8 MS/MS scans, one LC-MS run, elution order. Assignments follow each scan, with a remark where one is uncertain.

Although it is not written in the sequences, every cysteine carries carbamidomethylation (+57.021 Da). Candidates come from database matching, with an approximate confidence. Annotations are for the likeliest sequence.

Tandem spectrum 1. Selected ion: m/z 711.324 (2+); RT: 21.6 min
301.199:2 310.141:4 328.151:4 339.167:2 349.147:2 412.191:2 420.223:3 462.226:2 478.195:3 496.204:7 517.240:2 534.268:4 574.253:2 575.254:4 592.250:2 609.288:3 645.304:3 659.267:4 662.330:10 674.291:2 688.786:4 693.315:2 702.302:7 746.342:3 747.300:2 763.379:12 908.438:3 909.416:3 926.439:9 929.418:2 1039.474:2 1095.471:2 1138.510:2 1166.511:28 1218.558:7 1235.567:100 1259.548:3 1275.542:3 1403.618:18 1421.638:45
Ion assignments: nothing assigned
Best candidate: unassigned

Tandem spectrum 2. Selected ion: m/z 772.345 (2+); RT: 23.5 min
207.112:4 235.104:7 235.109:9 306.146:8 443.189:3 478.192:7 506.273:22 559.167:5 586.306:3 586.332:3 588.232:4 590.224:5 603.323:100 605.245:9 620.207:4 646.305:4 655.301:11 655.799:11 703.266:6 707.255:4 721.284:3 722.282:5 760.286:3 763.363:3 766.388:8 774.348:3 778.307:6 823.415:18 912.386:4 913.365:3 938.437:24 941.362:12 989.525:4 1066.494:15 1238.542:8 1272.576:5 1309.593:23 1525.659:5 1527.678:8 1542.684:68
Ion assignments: nothing assigned
Best candidate: unknown
A peptide near this m/z would explain some peaks: YAAGDQNGYPPAYR [z=2] - b2 235.109, b3 306.146, b5 478.192, y4 506.273, y5 603.323, y6 766.388, y7 823.415

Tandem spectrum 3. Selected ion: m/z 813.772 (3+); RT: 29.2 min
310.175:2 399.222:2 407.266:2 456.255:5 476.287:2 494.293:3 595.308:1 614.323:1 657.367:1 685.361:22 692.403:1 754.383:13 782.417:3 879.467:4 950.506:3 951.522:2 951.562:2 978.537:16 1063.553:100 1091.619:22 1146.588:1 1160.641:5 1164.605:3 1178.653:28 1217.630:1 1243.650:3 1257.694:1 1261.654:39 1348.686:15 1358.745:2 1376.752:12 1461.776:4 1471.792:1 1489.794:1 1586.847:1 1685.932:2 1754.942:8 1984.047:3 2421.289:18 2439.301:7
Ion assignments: nothing assigned
Best candidate: no peptide assigned

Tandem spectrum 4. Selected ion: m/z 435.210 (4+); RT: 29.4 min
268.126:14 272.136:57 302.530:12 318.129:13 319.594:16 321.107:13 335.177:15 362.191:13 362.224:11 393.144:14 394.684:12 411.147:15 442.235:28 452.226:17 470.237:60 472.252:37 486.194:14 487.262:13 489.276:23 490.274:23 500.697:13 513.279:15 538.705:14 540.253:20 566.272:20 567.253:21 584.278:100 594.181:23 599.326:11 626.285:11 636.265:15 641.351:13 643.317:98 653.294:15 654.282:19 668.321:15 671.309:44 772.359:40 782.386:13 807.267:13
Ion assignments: nothing assigned
Best candidate: not identified

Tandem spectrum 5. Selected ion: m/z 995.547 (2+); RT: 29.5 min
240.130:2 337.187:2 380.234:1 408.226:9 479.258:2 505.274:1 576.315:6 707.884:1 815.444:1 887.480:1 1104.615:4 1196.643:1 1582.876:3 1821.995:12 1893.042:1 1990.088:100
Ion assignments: nothing assigned
Best candidate: unassigned

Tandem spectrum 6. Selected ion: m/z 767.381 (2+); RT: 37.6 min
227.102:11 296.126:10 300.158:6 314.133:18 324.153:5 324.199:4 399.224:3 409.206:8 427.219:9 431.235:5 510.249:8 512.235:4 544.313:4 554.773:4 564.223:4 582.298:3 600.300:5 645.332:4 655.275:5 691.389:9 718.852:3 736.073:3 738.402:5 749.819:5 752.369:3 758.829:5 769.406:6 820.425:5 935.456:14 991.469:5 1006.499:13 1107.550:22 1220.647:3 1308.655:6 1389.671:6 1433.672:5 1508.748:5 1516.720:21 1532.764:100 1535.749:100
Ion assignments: nothing assigned
Best candidate: no reliable match

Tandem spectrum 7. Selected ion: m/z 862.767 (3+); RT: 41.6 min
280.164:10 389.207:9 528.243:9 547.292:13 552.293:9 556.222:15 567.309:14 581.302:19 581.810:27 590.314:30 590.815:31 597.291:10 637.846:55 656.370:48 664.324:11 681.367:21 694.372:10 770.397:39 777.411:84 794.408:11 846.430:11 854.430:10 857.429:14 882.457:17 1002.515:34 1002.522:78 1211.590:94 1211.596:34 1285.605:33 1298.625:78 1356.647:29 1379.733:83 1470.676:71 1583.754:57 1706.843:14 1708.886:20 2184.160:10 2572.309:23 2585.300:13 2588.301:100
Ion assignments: nothing assigned
Best candidate: not identified
A peptide near this m/z would explain some peaks: LAEGHPYWPYAANLPQPEFGSLK [z=3] - y7 777.411, y9 1002.522, b11 1285.605, b13 1470.676, b14 1583.754

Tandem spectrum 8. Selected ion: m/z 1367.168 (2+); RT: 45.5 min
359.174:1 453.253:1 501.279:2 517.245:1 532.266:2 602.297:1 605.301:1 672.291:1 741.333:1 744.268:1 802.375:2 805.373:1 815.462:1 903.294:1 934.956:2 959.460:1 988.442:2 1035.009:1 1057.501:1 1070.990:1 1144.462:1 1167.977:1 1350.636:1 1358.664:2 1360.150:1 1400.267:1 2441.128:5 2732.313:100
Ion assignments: nothing assigned
Best candidate: no peptide assigned

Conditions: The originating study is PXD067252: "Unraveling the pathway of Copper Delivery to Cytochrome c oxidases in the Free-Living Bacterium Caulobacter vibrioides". This sample is of Caulobacter vibrioides NA1000 origin. The sample: strain: NA1000; material: whole cells. The sample was digested using trypsin. MS/MS acquired on timsTOF Pro.